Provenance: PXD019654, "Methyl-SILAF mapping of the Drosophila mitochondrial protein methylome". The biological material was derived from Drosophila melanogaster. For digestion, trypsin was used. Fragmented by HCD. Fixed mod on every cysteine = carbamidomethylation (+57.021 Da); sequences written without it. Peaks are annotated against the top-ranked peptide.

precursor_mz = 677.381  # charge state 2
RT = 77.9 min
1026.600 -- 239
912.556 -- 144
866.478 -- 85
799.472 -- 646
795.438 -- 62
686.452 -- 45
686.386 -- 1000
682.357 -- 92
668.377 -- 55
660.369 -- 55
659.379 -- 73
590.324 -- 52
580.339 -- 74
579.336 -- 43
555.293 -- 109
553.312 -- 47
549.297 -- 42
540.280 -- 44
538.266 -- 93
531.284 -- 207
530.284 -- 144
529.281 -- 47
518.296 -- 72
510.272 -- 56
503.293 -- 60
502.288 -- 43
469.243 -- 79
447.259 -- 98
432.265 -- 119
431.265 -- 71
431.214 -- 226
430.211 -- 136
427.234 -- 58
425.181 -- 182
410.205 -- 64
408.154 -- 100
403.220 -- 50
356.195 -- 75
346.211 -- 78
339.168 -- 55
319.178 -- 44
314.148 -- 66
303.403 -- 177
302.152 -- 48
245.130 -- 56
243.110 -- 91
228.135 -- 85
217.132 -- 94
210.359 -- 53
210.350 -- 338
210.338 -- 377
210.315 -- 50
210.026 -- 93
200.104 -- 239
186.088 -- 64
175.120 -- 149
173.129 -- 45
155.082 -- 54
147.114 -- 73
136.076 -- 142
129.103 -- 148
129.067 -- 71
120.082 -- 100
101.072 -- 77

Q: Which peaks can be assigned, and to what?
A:
147.114 y1
346.211 y4
447.259 y5
518.296 y6
686.386 y8
799.472 y9
912.556 y10
1026.600 y11
129.067 b2
200.104 b3
555.293 b6
668.377 b7
129.103 y1-18
425.181 b5-17
538.266 b6-17
101.072 a2
228.135 int. NI
243.110 int. QN
314.148 int. AQN
356.195 int. QNI
427.234 int. AQNI
469.243 int. PAATGA

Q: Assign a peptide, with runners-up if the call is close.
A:
1) GAAQNIIPAATGAAK (almost certain, 99%)

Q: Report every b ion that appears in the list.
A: b2, b3, b6 and b7.

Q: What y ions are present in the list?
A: y1, y4, y5, y6, y8, y9, y10 and y11.